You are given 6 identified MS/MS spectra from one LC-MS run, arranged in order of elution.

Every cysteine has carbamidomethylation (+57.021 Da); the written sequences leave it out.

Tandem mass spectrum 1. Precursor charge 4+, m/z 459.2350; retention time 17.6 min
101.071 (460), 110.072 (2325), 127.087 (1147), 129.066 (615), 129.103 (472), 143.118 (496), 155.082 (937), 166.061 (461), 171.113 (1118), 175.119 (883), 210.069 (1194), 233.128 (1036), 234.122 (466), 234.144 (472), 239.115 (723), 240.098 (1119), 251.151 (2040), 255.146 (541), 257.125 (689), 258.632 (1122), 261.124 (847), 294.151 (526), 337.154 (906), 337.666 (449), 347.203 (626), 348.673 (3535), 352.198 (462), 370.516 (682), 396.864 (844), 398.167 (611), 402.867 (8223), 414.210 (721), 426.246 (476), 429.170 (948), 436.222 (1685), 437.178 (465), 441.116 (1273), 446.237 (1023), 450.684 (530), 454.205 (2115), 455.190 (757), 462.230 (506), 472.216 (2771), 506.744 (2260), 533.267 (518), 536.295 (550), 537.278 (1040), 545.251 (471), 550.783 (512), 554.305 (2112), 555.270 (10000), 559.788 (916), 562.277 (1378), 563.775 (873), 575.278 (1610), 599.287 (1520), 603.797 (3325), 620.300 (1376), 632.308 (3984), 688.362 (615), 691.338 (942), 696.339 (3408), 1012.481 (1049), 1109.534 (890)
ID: [Acetyl]-STARLGPPPSHASADATR
Posterior probability: 99%
Error: -1.1 ppm
Explained intensity: 47%
Bonds covered: 10 of 17
Source protein: PWWP domain-containing DNA repair factor 3A (PWWP3A, Q2TAK8)
Location: 341-358
Neutral mass: 1832.911 Da
Order not shown by the fragments: S1-L5, P9-H11, A16-T17
Peak assignments: 110.072 immonium H; 127.087 GP-CO internal; 143.118 LG-CO internal; 155.082 GP internal; 171.113 LG internal; 175.119 y1; 347.203 y3; 370.516 y11+++; 402.867 y12+++; 462.230 y4; 506.744 y10++; 533.267 y5; 555.270 y11++; 603.797 y12++; 620.300 y6; 632.308 y13++; 691.338 y7; 1012.481 y10; 1109.534 y11

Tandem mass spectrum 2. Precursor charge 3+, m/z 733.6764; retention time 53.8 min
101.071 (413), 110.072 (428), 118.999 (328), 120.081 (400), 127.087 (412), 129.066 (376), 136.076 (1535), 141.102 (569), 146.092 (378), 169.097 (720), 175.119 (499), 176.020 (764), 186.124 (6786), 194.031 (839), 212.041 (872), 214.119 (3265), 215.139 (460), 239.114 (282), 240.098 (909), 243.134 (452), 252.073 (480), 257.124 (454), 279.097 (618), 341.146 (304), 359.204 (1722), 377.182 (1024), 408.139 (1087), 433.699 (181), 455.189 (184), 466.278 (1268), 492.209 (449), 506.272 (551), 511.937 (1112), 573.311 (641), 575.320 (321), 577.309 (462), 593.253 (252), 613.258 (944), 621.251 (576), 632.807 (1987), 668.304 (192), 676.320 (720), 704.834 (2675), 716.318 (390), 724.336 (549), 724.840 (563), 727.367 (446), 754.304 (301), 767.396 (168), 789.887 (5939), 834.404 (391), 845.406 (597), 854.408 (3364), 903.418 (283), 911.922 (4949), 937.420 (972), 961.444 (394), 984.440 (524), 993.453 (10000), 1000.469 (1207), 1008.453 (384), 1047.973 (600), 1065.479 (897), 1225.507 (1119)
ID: NVYDELGGSPGSTSAATCTRR
Posterior probability: 90%
Error: +2.3 ppm
Explained intensity: 68%
Bonds covered: 8 of 20
Source protein: AT-rich interactive domain-containing protein 5A (ARID5A, Q03989)
Location: 113-133
Neutral mass: 2198.007 Da
Order not shown by the fragments: N1-V2, L6-G7, P10-R20
Peak assignments: 136.076 immonium Y; 175.119 y1; 186.124 a2; 214.119 b2; 215.139 EL-CO internal; 243.134 EL internal; 279.097 YD internal; 377.182 b3; 408.139 YDE internal; 492.209 b4; 593.253 a5; 621.251 b5; 632.807 y12++; 676.320 y13++; 704.834 y14++; 716.318 b6-H2O; 724.336 y15-H2O++; 724.840 y15-H2O++ 13C; 789.887 y16++; 845.406 y17-H2O++; 854.408 y17++; 911.922 y18++; 984.440 y19-H2O++; 993.453 y19++

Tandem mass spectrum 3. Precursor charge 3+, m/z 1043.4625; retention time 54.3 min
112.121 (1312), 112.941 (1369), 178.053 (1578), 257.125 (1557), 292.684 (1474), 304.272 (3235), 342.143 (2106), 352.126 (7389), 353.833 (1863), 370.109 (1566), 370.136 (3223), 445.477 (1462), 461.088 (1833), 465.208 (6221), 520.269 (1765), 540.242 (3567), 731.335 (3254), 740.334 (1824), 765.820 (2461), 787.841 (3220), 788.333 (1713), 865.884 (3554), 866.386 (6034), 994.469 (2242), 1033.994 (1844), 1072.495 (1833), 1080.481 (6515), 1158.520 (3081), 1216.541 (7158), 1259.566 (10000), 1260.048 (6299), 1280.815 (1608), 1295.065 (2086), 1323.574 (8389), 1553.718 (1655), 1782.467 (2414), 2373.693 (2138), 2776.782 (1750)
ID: [Gln->pyro-Glu]-QGNSLGASDGVDNTVRPGDQGSSSQPNSEER
Posterior probability: 90%
Error: -0.6 ppm
Explained intensity: 56%
Bonds covered: 9 of 30
Source protein: Holliday junction recognition protein (HJURP, Q8NCD3)
Location: 694-724
Neutral mass: 3127.366 Da
Order not shown by the fragments: Q1-S4, S8-D9, G10-V11, D12-V15, P17-Q25, P26-R31
Peak assignments: 342.143 a4; 352.126 b4-H2O; 370.136 b4; 465.208 b5-H2O; 540.242 b6; 731.335 y6; 787.841 y15++; 865.884 y16++; 866.386 y16++ 13C; 1080.481 y20++; 1158.520 y22++; 1259.566 y24++; 1295.065 y25++; 1323.574 y26++

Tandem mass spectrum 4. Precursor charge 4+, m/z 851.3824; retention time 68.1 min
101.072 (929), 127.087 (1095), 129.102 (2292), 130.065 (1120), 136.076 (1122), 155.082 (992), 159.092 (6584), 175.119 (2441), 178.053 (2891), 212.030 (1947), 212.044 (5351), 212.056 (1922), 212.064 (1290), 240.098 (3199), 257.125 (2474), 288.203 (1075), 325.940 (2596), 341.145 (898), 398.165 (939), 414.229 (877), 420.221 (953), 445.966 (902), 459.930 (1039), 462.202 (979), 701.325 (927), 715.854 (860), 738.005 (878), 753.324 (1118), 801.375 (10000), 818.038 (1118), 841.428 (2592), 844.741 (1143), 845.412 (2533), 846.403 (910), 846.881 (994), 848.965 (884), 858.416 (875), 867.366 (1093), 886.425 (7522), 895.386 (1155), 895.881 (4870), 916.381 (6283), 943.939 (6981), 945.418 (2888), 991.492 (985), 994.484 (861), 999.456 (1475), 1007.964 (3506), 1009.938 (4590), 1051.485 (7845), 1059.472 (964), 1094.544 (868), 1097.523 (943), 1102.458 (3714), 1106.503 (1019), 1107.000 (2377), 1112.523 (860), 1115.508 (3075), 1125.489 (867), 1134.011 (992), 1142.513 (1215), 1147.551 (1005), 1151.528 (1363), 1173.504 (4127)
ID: KYQSDMYWAQSQDGLGDSAYGSHPGPASSRR
Posterior probability: 90%
Error: -3.4 ppm
Explained intensity: 54%
Bonds covered: 12 of 30
Source protein: Prickle-like protein 1 (PRICKLE1, Q96MT3)
Location: 466-496
Neutral mass: 3401.500 Da
Order not shown by the fragments: K1-Q3, S4-M6, G14-L15, G16-H23, P24-R30
Peak assignments: 101.072 immonium Q; 127.087 PG-CO internal; 136.076 immonium Y; 155.082 PG internal; 159.092 immonium W; 175.119 y1; 414.229 y8++; 420.221 b3; 701.325 y21+++; 753.324 b6; 801.375 y16++; 846.881 prec-H2O++++; 886.425 y18++; 916.381 b7; 943.939 y19++; 999.456 y20-NH3++; 1007.964 y20++; 1051.485 y21++; 1102.458 b8; 1106.503 y22-H2O++; 1107.000 y22-NH3++; 1115.508 y22++; 1142.513 y23-NH3++; 1173.504 b9

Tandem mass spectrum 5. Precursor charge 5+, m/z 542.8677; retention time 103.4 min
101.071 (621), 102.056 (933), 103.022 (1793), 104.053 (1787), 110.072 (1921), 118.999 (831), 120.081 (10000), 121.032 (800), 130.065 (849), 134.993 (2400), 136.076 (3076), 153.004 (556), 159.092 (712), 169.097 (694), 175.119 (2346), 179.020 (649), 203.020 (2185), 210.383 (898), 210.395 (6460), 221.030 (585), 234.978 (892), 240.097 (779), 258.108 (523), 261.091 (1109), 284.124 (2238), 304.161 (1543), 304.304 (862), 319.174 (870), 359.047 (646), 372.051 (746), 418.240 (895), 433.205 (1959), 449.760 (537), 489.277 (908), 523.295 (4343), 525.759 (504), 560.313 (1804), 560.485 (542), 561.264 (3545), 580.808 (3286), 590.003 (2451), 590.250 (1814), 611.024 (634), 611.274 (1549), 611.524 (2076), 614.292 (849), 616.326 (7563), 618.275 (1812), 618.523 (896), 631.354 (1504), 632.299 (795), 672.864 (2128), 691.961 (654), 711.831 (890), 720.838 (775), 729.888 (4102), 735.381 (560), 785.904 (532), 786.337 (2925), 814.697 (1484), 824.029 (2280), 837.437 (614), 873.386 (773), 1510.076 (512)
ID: EQIWGYMESQNLADFPRPVHHR
Posterior probability: 90%
Error: +5.6 ppm
Explained intensity: 43%
Bonds covered: 10 of 21
Source protein: Methenyltetrahydrofolate synthase domain-containing protein (MTHFSD, Q2M296)
Location: 15-36
Neutral mass: 2709.302 Da
Order not shown by the fragments: E1-Q2, I3-G5, Y6-E8, S9-Q10, P16-H21
Peak assignments: 101.071 immonium Q; 102.056 a1; 104.053 immonium M; 110.072 immonium H; 120.081 immonium F; 136.076 immonium Y; 159.092 immonium W; 175.119 y1; 240.097 b2-H2O; 258.108 b2; 261.091 ME internal; 449.760 y7++; 523.295 y8++; 580.808 y9++; 614.292 b5; 616.326 y10++; 672.864 y11++; 729.888 y12++; 837.437 y14++

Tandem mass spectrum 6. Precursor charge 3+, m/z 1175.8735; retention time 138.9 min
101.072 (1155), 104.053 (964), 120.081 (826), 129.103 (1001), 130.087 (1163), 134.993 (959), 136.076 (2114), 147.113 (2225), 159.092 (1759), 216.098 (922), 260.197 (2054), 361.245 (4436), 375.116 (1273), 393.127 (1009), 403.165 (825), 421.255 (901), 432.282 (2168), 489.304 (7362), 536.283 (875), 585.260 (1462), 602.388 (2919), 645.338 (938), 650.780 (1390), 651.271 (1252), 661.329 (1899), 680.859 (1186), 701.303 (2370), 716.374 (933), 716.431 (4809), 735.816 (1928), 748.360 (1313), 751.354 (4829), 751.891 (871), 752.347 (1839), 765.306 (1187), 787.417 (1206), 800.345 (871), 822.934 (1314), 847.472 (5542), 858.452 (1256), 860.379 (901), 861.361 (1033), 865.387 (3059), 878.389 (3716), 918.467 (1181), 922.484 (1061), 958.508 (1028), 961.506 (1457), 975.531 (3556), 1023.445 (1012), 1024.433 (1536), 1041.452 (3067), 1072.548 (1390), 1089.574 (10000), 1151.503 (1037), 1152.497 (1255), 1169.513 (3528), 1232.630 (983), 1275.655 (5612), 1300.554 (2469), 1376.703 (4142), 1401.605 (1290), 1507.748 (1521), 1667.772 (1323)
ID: TPYSSDNLYQMTSQLECMTWNQMNLGATLK
Posterior probability: 99%
Error: +7.5 ppm
Explained intensity: 72%
Bonds covered: 20 of 29
Source protein: Wilms tumor protein (WT1, P19544)
Location: 219-248
Neutral mass: 3524.599 Da
Order not shown by the fragments: T1-N7, S13-E16
Peak assignments: 101.072 immonium Q; 104.053 immonium M; 129.103 y1-H2O; 130.087 y1-NH3; 136.076 immonium Y; 147.113 y1; 159.092 immonium W; 216.098 SQ internal; 260.197 y2; 361.245 y3; 375.116 CMT-H2O internal; 393.127 CMT internal; 403.165 LEC internal; 432.282 y4; 489.304 y5; 536.283 y10-H2O++; 602.388 y6; 716.431 y7; 765.306 b7; 847.472 y8; 860.379 b8-H2O; 861.361 b8-NH3; 878.389 b8; 958.508 y9-NH3; 975.531 y9; 1023.445 b9-H2O; 1024.433 b9-NH3; 1041.452 b9; 1072.548 y10-NH3; 1089.574 y10; 1151.503 b10-H2O; 1152.497 b10-NH3; 1169.513 b10; 1275.655 y11; 1300.554 b11; 1376.703 y12; 1401.605 b12; 1507.748 y13; 1667.772 y14

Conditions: The sample analysed here came from Homo sapiens. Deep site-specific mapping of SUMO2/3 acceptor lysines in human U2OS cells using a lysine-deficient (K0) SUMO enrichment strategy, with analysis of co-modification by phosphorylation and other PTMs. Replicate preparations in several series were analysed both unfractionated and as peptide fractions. Sample details: strain: U2OS; material: cells; method: Q Exactive HF. The peptides come from proteins digested with trypsin. Fragment ions were generated by HCD.